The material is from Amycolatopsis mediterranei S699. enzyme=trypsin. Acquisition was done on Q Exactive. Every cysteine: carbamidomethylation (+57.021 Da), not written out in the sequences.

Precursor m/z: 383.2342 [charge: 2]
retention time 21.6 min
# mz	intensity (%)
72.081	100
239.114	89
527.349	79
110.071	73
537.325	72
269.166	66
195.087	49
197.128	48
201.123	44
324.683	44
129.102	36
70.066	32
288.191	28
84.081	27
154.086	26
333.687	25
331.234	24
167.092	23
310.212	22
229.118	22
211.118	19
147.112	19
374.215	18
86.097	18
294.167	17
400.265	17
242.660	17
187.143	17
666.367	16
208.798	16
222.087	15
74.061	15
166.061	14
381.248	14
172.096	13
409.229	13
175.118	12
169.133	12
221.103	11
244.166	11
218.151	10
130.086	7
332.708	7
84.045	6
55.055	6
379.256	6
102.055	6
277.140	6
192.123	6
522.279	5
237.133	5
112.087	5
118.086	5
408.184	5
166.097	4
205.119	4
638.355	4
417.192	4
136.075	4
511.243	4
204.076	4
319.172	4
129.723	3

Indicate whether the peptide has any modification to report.
None to report.

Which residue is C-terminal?
Lysine, written K.

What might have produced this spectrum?
THPVLAK (firm, 98%)

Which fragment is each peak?
147.112 y1+
218.151 y2+
331.234 y3+
527.349 y5+
332.708 y6++
239.114 b2+
129.102 y1-H2O+
130.086 y1-NH3+
201.123 y2-NH3+
221.103 b2-H2O+
74.061 a1+
211.118 a2+
169.133 internal-PV-CO
197.128 internal-PV
310.212 internal-PVL
381.248 internal-PVLA
70.066 imm(P)
72.081 imm(V)
84.081 imm(K-NH3)
86.097 imm(L/I)
110.071 imm(H)

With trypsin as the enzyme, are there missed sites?
The peptide contains none.